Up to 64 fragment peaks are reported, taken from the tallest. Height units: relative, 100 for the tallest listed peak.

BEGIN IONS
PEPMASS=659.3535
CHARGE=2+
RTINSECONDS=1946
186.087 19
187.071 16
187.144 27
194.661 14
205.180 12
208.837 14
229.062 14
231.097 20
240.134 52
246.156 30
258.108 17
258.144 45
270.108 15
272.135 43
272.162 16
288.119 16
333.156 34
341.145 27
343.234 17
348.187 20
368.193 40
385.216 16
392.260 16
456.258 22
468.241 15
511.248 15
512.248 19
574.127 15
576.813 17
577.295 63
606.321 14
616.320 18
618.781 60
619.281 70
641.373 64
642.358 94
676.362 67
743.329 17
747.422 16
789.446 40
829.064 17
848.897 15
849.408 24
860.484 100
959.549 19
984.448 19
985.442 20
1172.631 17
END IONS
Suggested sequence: AGETVAIVGATGSGK (high)
Precursor error: -0.9 ppm
Intensity explained: 30%
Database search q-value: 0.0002
Protein: ABC transporter, ATP-binding protein (CT0259, Q8KFR3)
Species: Chlorobaculum tepidum
Measured neutral mass: 1316.692 Da
Residues the ladder does not order: A1-E3, G9-T11, G12-K15
Peak annotations:
258.108  b3
270.108  internal GET-H2O
272.162  internal TVA
288.119  internal GET
341.145  b4-H2O
348.187  y4
511.248  b6-H2O
577.295  y7
676.362  y8
789.446  y9
860.484  y10
959.549  y11

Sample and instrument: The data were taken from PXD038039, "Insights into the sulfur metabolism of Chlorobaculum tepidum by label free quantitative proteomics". Organism(s): Chlorobaculum tepidum TLS. Sample conditions: material: extracellular sulfur globules; time: 20 hours post incubation. Peptides were generated by digestion with trypsin. Fragmentation technique: HCD.